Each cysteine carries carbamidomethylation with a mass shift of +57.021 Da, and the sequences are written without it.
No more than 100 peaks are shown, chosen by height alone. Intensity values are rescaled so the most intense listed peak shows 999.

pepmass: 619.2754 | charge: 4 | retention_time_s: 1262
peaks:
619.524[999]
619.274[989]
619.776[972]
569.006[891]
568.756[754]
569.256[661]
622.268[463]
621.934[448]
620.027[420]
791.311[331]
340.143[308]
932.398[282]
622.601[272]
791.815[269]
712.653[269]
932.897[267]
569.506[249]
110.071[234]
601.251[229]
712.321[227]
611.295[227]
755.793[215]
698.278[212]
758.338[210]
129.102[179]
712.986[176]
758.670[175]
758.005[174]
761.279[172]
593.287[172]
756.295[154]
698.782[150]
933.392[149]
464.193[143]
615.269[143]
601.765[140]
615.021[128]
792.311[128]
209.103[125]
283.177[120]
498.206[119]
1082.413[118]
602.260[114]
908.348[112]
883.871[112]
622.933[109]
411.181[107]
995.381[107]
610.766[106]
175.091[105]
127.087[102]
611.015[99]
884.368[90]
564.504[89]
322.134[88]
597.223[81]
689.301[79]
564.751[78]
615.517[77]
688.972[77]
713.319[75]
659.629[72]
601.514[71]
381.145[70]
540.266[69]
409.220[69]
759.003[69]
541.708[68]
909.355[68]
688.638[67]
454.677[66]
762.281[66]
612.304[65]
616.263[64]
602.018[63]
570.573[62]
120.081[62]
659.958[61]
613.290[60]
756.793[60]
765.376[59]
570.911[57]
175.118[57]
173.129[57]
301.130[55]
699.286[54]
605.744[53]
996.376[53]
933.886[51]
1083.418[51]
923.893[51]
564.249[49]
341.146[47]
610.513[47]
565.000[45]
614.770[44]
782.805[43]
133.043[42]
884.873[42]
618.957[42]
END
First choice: AMHASLPGKADGQQSSFCHCER - 0.99
Mods: only the fixed ones
Formula: C100H156N34O34S3
Share of listed intensity explained: 94%
Measured neutral mass: 2473.072 Da
Stretches of unproven order: G12-Q13, C20-E21
Peak assignments: 110.071 is immonium H, 120.081 is immonium F, 133.043 is immonium C(cam), 175.091 is a2, 175.118 is y1, 209.103 is HA internal, 283.177 is PGK internal, 301.130 is y4²⁺, 322.134 is b3-H2O, 340.143 is b3, 341.146 is b3 iso1, 381.145 is y5²⁺, 409.220 is HASL internal, 411.181 is b4, 454.677 is y6²⁺, 464.193 is y3, 498.206 is b5, 540.266 is b11²⁺, 541.708 is y8²⁺, 568.756 is y20⁴⁺, 569.006 is y20⁴⁺ iso1, 569.256 is y20⁴⁺ iso2, 569.506 is y20⁴⁺ iso3, 570.573 is y14³⁺, 570.911 is y14³⁺ iso1, 593.287 is b6-H2O, 597.223 is y9-NH3²⁺, 601.251 is y4, 601.514 is y21⁴⁺, 601.765 is y21⁴⁺ iso1, 602.018 is y21⁴⁺ iso2, 602.260 is y21⁴⁺ iso3, 605.744 is y9²⁺, 611.295 is b6, 612.304 is b6 iso1, 614.770 is parent-H2O⁴⁺, 615.021 is parent-NH3⁴⁺, 615.269 is parent-NH3⁴⁺ iso1, 615.517 is parent-NH3⁴⁺ iso2, 619.274 is parent⁴⁺, 619.524 is parent⁴⁺ iso1, 619.776 is parent⁴⁺ iso2, 620.027 is parent⁴⁺ iso3, 621.934 is y16³⁺, 622.268 is y16³⁺ iso1, 622.601 is y16³⁺ iso2, 622.933 is y16³⁺ iso3, 659.629 is y17³⁺, 659.958 is y17³⁺ iso1, 688.638 is y18³⁺, 688.972 is y18³⁺ iso1, 689.301 is y18³⁺ iso2, 698.278 is y11²⁺, 698.782 is y11²⁺ iso1, 699.286 is y11²⁺ iso2, 712.321 is y19³⁺, 712.653 is y19³⁺ iso1, 712.986 is y19³⁺ iso2, 713.319 is y19³⁺ iso3, 755.793 is y12²⁺, 756.295 is y12²⁺ iso1, 756.793 is y12²⁺ iso2, 758.005 is y20³⁺, 758.338 is y20³⁺ iso1, 758.670 is y20³⁺ iso2, 759.003 is y20³⁺ iso3, 761.279 is y5, 762.281 is y5 iso1, 765.376 is b8, 782.805 is y13-NH3²⁺, 791.311 is y13²⁺, 791.815 is y13²⁺ iso1, 792.311 is y13²⁺ iso2, 883.871 is y15²⁺, 884.368 is y15²⁺ iso1, 884.873 is y15²⁺ iso2, 908.348 is y6, 909.355 is y6 iso1, 923.893 is y16-NH3²⁺, 932.398 is y16²⁺, 932.897 is y16²⁺ iso1, 933.392 is y16²⁺ iso2, 933.886 is y16²⁺ iso3, 995.381 is y7, 996.376 is y7 iso1, 1082.413 is y8, 1083.418 is y8 iso1

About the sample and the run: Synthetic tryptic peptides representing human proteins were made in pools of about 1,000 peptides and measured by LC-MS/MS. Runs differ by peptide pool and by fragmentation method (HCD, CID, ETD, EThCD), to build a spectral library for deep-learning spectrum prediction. Sample conditions: run type: standard; material: synthetic tryptic peptide pool. These are HCD spectra acquired on Orbitrap Fusion ETD. Origin: chemical peptide synthesis.